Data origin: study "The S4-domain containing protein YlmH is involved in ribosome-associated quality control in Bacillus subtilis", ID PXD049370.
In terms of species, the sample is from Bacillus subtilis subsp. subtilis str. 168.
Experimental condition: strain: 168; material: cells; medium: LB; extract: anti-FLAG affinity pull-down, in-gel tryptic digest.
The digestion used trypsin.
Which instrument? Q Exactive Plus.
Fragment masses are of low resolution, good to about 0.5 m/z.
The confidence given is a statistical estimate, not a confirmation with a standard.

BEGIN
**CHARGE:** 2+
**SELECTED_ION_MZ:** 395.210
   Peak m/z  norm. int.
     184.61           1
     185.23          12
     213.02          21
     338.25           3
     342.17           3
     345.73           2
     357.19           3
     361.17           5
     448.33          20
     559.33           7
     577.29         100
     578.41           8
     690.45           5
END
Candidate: VLESGER - confident, 99%
PTMs: none
Elemental formula: C32H56N10O13
Monoisotopic mass: 788.4028 Da
Backbone bonds with an ion: 4 of 6
Residues the ladder does not order: G5-R7
Matched peaks:
y3 361.17
y4 448.33
y5 577.29
y6 690.45
y6^2 345.73
b2 213.02
b3 342.17
y5-H2O 559.33
a2 185.23
y5 M+1 578.41